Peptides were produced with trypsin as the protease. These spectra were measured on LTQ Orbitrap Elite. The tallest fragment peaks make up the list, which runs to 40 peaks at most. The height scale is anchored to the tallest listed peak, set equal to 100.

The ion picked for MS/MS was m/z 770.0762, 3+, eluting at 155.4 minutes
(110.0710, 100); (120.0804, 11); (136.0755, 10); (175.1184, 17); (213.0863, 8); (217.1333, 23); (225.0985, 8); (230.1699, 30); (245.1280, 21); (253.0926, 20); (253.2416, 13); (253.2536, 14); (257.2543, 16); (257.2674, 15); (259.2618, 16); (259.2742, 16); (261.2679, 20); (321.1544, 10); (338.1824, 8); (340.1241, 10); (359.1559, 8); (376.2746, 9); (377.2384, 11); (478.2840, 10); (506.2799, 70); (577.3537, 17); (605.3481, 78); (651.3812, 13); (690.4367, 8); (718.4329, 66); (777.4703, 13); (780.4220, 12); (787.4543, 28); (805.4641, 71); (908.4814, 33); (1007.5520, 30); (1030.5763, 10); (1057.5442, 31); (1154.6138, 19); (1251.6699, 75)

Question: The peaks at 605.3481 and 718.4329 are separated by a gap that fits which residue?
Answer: The difference is 113.0848, which corresponds to leucine or isoleucine (L/I), residue mass 113.0841.

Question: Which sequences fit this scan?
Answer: [TMT6plex]-FEVLSHDPFVQETVLYR (99%)

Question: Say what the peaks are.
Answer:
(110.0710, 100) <immonium H>; (120.0804, 11) <immonium F>; (136.0755, 10) <immonium Y>; (175.1184, 17) <y1>; (213.0863, 8) <int DP>; (217.1333, 23) <int PF-CO>; (225.0985, 8) <int SH>; (230.1699, 30) <intact tag>; (245.1280, 21) <int PF>; (253.0926, 20) <int HD>; (253.2416, 13) <none>; (253.2536, 14) <none>; (257.2543, 16) <none>; (257.2674, 15) <none>; (259.2618, 16) <none>; (259.2742, 16) <none>; (261.2679, 20) <none>; (321.1544, 10) <y2-NH3>; (338.1824, 8) <y2>; (340.1241, 10) <int SHD>; (359.1559, 8) <int QET>; (376.2746, 9) <none>; (377.2384, 11) <b1>; (478.2840, 10) <a2>; (506.2799, 70) <b2>; (577.3537, 17) <a3>; (605.3481, 78) <b3>; (651.3812, 13) <y5>; (690.4367, 8) <a4>; (718.4329, 66) <b4>; (777.4703, 13) <a5>; (780.4220, 12) <y6>; (787.4543, 28) <b5-H2O>; (805.4641, 71) <b5>; (908.4814, 33) <y7>; (1007.5520, 30) <y8>; (1030.5763, 10) <none>; (1057.5442, 31) <b7>; (1154.6138, 19) <p^2+>; (1251.6699, 75) <y10>

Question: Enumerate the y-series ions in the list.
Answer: y1, y2, y5, y6, y7, y8 and y10.